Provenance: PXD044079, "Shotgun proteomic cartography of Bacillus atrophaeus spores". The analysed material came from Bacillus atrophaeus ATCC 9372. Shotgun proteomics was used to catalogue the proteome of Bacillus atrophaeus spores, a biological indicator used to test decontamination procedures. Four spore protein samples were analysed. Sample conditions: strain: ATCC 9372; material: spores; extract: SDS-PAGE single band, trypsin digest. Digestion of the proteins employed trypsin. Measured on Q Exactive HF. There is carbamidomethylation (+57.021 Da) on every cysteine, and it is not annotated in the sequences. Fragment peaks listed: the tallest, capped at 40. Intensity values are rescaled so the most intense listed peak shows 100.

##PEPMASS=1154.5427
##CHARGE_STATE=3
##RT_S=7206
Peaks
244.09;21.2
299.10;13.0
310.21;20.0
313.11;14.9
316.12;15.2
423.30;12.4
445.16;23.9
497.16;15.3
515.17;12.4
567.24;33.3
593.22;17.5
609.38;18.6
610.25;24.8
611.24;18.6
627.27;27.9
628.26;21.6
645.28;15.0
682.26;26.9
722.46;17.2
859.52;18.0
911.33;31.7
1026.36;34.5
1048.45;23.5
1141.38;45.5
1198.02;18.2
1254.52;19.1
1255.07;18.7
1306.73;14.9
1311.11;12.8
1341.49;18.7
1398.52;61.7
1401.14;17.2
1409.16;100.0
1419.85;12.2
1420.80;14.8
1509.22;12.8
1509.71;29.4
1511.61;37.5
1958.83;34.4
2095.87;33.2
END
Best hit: SNNESLPVLLWIHGGGYILGSIDDNDDTCMR, 0.99
Chemical formula: C148H229N41O51S2; Error: +1.0 ppm; Bonds covered: 15 of 30; Protein: Carboxylesterase (BATR1942_06670, A0ABN3ZDQ0); Position in protein: 70-100; Taxon: Bacillus atrophaeus; Precursor neutral mass: 3460.606 Da
Fragment matches:
244.09	NE internal
299.10	b(3)-NH3
310.21	LPV internal
316.12	b(3)
423.30	LPVL internal
445.16	b(4)
515.17	b(5)-NH3
567.24	y(4)
609.38	PVLLW internal
627.27	b(6)-H2O
628.26	b(6)-NH3
645.28	b(6)
682.26	y(5)
911.33	y(7)
1026.36	y(8)
1048.45	y(19)^2+
1141.38	y(9)
1198.02	y(21)^2+
1311.11	y(23)^2+
1341.49	y(11)
1398.52	y(12)
1409.16	y(25)^2+
1509.22	y(27)^2+
1509.71	y(27)^2+ 13C
1511.61	y(13)
1958.83	y(18)
2095.87	y(19)